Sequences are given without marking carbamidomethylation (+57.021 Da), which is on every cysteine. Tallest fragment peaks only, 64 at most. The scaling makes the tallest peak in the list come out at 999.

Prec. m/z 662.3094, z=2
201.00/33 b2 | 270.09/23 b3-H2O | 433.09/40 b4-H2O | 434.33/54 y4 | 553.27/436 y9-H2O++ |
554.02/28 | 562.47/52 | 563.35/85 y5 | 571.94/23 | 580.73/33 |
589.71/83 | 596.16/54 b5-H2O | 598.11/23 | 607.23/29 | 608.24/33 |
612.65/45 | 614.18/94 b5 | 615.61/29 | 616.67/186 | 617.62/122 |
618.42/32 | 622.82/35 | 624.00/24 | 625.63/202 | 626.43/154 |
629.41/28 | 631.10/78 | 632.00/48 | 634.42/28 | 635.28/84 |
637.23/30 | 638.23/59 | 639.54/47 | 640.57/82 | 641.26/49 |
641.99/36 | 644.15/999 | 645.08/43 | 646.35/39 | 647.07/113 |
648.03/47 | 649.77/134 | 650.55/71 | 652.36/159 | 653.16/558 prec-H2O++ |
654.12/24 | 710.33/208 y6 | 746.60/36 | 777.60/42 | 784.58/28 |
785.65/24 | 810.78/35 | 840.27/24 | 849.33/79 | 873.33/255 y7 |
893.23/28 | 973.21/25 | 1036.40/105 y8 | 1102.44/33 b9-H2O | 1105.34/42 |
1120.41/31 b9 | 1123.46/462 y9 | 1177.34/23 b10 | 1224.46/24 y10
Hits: {"VTSYYFETEGK": "99%"}
PTMs: none; Formula: C61H86N12O21; Monoisotopic mass: 1322.6030 Da; Precursor mass error: +0.9 ppm; Intensity explained: 41%; Cleavages seen: 9 of 10; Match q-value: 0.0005; Protein match: Hexaprenyl pyrophosphate synthase, mitochondrial (COQ1, P18900); Protein's organism: Saccharomyces cerevisiae; Observed mass: 1322.604 Da

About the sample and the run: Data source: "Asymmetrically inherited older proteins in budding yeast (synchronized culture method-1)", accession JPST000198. Species sampled: Saccharomyces cerevisiae. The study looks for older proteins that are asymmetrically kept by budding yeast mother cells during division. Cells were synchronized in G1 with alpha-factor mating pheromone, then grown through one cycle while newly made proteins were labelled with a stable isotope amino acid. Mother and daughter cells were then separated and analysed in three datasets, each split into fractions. Sample details: material: daughter cells; treatment: alpha-factor synchronization; time: one cell cycle after G1 release; fraction: fraction 5. Digestion of the proteins employed trypsin. MS instrument: LTQ Orbitrap. Fragment masses are of low resolution, good to about 0.5 m/z.